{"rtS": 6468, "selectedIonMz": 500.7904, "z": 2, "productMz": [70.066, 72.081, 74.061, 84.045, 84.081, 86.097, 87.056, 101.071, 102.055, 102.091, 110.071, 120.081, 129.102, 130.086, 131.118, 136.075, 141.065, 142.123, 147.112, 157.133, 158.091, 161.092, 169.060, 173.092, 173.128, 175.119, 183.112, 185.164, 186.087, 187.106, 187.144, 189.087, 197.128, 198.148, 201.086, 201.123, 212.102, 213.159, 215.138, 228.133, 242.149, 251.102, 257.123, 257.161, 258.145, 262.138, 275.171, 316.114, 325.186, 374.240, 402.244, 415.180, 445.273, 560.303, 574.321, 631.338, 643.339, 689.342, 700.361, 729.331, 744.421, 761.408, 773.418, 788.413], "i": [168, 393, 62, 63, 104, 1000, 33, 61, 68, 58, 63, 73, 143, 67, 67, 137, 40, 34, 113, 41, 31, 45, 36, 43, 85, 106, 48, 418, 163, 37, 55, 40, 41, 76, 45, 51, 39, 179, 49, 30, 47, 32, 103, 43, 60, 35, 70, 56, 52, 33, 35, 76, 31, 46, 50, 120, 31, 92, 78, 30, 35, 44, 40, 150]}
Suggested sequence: VLVDEAVQK, very likely, 90%
Mods: none; Chemical formula: C44H77N11O15; Monoisotopic mass: 999.5601 Da; Intensity explained: 59%; Bond coverage: 7 of 8; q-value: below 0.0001; Species: Danio rerio; Residues whose order the peaks leave open: V1-L2
Peak assignments:
| m/z | ion |
|---|---|
| 86.097 | imm(L/I) |
| 185.164 | a2 |
| 72.081 | imm(V) |
| 213.159 | b2 |
| 788.413 | y7 |
| 129.102 | y1-H2O |
| 147.112 | y1 |
| 84.081 | imm(K-NH3) |
| 689.342 | y6 |
| 415.180 | int. VDEA |
| 275.171 | y2 |
| 102.055 | imm(E) |
| 130.086 | y1-NH3 |
| 84.045 | imm(E-H2O) |
| 101.071 | imm(Q) |
| 258.145 | y2-NH3 |
| 316.114 | int. DEA |
| 574.321 | y5 |
| 201.086 | int. EA |
| 173.092 | int. EA-CO |
| 257.161 | y2-H2O |
| 374.240 | y3 |
| 445.273 | y4 |
| 228.133 | int. VQ |

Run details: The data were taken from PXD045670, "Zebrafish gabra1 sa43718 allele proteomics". The sample analysed here came from Danio rerio. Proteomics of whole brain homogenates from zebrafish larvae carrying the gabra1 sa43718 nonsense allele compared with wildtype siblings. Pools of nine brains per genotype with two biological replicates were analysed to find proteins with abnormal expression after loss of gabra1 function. Sample conditions: material: whole brain homogenate. The digesting enzyme was trypsin. Spectra were acquired on Q Exactive.